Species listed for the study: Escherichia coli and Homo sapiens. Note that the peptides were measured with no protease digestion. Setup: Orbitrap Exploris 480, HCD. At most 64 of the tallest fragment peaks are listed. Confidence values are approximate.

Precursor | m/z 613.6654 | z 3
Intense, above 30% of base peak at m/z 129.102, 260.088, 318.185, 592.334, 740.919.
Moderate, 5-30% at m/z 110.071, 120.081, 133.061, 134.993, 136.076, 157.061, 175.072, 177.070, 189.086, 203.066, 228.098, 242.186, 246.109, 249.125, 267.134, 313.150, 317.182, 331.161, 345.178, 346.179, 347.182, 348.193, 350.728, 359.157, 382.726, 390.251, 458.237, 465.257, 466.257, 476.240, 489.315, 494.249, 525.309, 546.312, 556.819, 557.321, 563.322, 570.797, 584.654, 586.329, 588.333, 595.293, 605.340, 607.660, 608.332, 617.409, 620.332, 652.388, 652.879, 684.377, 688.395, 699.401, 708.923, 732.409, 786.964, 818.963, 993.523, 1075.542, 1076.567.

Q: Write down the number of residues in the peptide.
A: Residues: 16.

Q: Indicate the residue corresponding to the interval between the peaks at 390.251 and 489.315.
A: Gap 99.064: valine (V), residue mass 99.068.

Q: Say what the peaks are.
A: 592.334 is precursor-CH4SO+++; 740.919 is y12++; 260.088 is b3+; 120.081 is imm. F; 684.377 is y11++; 203.066 is b2+; 708.923 is y12-CH4SO++; 359.157 is b4+; 331.161 is a4+; 818.963 is y14++; 620.332 is y10++; 175.072 is a2+; 546.312 is y14+++; 382.726 is y6++; 786.964 is y14-CH4SO++; 607.660 is precursor-H2O+++; 489.315 is y4+; 588.333 is y10-CH4SO++; 1075.542 is b10+; 617.409 is y5+; 699.401 is b7+; 570.797 is y9++; 993.523 is y8+; 390.251 is y3+; 350.728 is y6-CH4SO++; 584.654 is y15+++; 732.409 is y12-NH3++

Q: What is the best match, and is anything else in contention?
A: SDGVIKVFNDM(ox)KVRKS, almost certain